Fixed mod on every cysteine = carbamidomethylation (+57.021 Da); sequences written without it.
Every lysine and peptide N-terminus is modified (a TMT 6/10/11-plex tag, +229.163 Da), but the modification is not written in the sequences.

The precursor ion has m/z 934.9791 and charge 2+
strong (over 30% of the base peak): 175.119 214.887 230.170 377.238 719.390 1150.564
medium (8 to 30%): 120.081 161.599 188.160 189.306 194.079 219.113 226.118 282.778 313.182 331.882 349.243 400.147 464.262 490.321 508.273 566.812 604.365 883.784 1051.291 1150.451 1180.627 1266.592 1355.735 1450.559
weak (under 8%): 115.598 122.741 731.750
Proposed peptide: FLNDPQAFNEAFAR - fairly confident, 90%
Mods: only the fixed ones; Chemical formula: C83[13C]4H126N21[15N]O24; Neutral mass: 1867.944 Da
Peaks accounted for:
120.081	F immonium
175.119	y1
219.113	internal AF
226.118	internal PQ
230.170	whole tag
349.243	a1
377.238	b1
464.262	y4
490.321	b2
604.365	b3
719.390	b4
1150.564	y10

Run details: Cleavage enzyme: trypsin.